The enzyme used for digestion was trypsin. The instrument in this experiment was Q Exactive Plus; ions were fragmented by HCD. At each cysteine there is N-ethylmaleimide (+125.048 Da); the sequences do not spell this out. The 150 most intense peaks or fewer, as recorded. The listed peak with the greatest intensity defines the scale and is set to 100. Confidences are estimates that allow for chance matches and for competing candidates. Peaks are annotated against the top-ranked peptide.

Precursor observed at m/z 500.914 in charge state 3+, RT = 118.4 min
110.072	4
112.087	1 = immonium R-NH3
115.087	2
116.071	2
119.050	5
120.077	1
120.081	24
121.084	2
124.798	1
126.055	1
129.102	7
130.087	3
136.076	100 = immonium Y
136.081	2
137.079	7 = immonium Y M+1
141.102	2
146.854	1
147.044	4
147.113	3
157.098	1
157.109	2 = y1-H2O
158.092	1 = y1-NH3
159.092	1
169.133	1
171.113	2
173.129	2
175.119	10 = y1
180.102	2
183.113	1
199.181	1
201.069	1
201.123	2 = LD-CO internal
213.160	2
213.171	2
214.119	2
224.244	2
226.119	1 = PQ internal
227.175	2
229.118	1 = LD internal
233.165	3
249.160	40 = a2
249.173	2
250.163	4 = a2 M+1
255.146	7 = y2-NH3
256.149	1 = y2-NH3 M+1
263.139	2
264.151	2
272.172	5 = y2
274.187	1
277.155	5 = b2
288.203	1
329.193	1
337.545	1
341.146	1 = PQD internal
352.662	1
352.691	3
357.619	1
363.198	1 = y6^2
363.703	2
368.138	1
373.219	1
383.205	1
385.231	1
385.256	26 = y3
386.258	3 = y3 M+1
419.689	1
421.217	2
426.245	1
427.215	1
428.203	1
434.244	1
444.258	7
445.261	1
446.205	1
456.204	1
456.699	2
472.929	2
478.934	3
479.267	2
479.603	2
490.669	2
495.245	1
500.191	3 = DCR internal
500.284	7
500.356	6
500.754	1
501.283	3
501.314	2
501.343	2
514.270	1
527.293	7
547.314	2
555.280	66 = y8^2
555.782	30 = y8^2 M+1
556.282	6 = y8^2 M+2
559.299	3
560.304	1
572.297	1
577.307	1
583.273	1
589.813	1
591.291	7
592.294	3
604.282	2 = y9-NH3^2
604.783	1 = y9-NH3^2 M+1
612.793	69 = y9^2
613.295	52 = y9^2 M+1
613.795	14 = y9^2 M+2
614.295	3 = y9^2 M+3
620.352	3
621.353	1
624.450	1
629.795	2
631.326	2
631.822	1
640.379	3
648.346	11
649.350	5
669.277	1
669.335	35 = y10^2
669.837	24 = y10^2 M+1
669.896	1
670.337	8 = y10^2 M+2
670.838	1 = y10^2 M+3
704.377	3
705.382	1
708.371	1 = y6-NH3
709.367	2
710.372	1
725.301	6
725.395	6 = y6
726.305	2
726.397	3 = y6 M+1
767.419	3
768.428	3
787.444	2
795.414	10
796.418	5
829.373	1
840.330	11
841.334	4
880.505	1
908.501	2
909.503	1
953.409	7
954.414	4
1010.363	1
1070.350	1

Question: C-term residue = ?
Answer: It is arginine (R).

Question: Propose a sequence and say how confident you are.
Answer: {"YLDCRPQDLPR": "very high"}
Likely interfering peptide: RVAYSAFLM(ox)ATPR/3 at m/z 500.27, with y3 = 373.219; y4 = 444.258; b5 = 577.307; y5 = 591.291; b6 = 648.346; y6 = 704.377; b7 = 795.414; b8 = 908.501